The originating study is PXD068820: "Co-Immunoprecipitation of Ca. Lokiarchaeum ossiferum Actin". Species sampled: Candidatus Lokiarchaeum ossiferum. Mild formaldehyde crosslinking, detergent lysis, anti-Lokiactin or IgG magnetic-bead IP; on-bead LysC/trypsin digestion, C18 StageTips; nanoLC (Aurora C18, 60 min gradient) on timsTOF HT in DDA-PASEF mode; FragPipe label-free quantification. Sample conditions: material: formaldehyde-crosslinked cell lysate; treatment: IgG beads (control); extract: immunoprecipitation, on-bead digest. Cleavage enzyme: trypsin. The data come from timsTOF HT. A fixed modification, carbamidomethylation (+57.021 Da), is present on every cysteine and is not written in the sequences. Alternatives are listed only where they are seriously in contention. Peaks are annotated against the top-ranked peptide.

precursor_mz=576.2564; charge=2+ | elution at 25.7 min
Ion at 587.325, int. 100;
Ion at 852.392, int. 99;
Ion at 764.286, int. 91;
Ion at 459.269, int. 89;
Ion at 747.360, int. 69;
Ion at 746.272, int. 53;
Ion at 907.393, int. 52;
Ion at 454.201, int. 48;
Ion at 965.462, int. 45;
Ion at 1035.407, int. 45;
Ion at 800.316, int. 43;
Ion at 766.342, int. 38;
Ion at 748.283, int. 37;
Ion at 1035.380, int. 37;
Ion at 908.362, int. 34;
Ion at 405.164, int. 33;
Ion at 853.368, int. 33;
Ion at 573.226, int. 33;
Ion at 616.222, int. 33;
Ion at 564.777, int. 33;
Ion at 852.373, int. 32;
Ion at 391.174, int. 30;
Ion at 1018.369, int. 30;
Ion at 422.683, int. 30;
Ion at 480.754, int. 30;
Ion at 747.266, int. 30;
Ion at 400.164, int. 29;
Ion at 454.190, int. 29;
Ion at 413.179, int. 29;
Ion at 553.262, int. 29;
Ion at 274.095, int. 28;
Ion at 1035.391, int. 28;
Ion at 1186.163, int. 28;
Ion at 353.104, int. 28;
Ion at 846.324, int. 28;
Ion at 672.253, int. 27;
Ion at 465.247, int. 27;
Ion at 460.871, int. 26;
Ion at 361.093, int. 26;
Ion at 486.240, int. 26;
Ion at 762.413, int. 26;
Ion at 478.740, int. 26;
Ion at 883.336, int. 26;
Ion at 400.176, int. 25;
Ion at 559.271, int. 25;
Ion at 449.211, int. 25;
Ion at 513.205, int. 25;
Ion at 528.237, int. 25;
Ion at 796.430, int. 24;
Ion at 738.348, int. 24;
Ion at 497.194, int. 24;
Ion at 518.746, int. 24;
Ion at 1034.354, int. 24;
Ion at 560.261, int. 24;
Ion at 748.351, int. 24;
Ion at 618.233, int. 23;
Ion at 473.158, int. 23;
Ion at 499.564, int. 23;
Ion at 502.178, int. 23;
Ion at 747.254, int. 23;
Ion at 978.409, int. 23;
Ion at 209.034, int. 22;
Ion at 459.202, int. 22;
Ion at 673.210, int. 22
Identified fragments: {"b3+": 405.164, "y9++": 454.201, "y5+": 459.269, "y7+": 587.325, "y8+": 747.360, "y9+": 907.393}
Interpretation: LMCCGAGGGLR [75%]
Neutral mass: 1150.498 Da